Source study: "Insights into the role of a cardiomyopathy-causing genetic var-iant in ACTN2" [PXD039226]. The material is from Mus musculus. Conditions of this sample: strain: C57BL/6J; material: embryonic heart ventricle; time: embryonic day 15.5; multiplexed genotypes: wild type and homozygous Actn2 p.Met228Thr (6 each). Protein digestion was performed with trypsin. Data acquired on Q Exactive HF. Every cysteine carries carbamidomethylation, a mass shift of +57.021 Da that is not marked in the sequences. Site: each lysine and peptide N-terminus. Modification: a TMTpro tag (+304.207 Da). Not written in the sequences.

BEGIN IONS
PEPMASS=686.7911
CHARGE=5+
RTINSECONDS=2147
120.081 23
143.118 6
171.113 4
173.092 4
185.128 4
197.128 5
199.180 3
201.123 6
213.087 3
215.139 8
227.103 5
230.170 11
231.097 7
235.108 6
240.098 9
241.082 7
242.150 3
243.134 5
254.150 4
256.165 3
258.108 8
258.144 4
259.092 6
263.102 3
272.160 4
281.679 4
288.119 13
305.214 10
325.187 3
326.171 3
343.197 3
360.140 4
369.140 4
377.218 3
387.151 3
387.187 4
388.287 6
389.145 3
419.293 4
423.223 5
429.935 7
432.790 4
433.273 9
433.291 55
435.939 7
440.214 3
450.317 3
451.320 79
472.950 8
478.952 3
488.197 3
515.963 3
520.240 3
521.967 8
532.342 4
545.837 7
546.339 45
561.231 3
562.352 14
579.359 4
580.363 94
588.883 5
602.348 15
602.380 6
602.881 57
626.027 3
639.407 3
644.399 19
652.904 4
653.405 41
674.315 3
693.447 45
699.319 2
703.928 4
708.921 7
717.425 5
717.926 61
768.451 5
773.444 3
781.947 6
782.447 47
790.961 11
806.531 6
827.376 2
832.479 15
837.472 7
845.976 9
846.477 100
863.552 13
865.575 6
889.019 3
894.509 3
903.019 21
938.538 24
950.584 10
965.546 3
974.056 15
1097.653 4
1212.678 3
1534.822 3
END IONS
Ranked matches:
1. QKPELTEEQLAAVTADFSGLLEK [99%]
Monoisotopic mass: 3428.9224 Da; Precursor mass error: -1.0 ppm; Matched intensity: 82%; Bond coverage: 19 of 22; Precursor neutral mass: 3428.919 Da; Order taken from the database: P3-E4, V13-A15
Fragment assignments:
y1: 451.320
y2: 580.363
y3: 693.447
y4: 806.531
y5: 863.552
y6: 950.584
y7: 1097.653
y8: 1212.678
b1: 433.273
b2: 865.575
b2 2+: 433.291
b4 2+: 546.339
b5 2+: 602.881
b6 2+: 653.405
b7 2+: 717.926
b8 2+: 782.447
b9 2+: 846.477
b10 2+: 903.019
b11 2+: 938.538
b12 2+: 974.056
y2-H2O: 562.352
y2-H2O 2+: 281.679
b6-H2O 2+: 644.399
b7-H2O 2+: 708.921
b8-H2O 2+: 773.444
b9-H2O 2+: 837.472
b10-NH3 2+: 894.509
b12-NH3 2+: 965.546
internal AV-CO: 143.118
internal AV: 171.113
internal TA: 173.092
internal LA: 185.128
internal LT-H2O: 197.128
internal VT: 201.123
internal TE-H2O: 213.087
internal LT: 215.139
internal PE: 227.103
internal TE: 231.097
internal FS: 235.108
internal EQ-H2O: 240.098
internal EE-H2O: 241.082
internal QL: 242.150
internal EL: 243.134
internal AVT-H2O: 254.150
internal LAA: 256.165
internal EQ: 258.108
internal SGL: 258.144
internal EE: 259.092
internal DF: 263.102
internal AVT: 272.160
internal TAD: 288.119
internal AAVT: 343.197
internal TEE: 360.140
internal EEQ-H2O: 369.140
internal EEQ: 387.151
internal VTAD: 387.187
internal TEEQ: 488.197
internal PELTEE: 699.319
imm. F: 120.081
tag ion: 305.214